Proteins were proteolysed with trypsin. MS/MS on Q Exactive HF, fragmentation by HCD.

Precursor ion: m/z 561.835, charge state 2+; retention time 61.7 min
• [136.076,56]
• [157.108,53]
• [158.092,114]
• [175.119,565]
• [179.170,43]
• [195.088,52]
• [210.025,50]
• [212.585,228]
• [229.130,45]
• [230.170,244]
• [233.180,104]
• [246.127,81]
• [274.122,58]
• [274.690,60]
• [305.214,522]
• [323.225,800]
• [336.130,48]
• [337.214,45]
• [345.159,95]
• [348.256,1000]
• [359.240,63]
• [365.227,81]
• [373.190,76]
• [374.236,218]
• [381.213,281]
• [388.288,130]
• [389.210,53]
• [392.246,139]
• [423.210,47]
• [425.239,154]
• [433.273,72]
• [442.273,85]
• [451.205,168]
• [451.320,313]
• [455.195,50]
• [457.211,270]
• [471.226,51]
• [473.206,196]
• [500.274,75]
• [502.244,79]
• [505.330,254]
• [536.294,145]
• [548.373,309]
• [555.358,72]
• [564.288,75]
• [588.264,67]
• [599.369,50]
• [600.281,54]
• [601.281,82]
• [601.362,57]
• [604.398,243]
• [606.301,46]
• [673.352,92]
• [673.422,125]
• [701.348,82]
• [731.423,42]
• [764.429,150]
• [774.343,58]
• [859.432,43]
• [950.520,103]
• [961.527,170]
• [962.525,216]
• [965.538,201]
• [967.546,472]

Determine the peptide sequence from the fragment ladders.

Since the precursor at m/z 561.835 has charge 2+, its neutral mass is 1121.655 Da.

y-ion ladder, read starting at the C-terminus, from H2O plus a proton (19.018):
y1 175.119: +156.101 = R
y3 359.240: +184.121 = a gap consistent with A + L/I
y 731.423: +372.183 = unidentified residues
Mass difference, last y ion to MH+: 391.24 = S with the terminal +304.21

Reading from the N-terminal end, the b series starts at a proton (1.007):
b1 392.246: +391.239 = S with the terminal +304.21
b2 505.330: +113.084 = L/I
b3 604.398: +99.068 = V
b4 764.429: +160.031 = C(+57.02)
Taking water and the last b ion from MH+ leaves 340.22 = unidentified residues

These steps get as far as (+304.21)-SLVC(+57.02)<184.121>R, leaving the gaps open. Read L as L or I.

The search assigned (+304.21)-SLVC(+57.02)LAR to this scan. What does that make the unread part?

184.121: LA, 184.121 by calculation
The peptide's calculated mass is 1121.655 Da.

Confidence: 95%
Assignments: 175.119 is y1, 359.240 is y3, 731.423 is y6, 392.246 is b1, 505.330 is b2, 604.398 is b3, 764.429 is b4, 157.108 is y1-H2O, 158.092 is y1-NH3, 229.130 is y2-NH3, 502.244 is y4-NH3, 305.214 is cleaved tag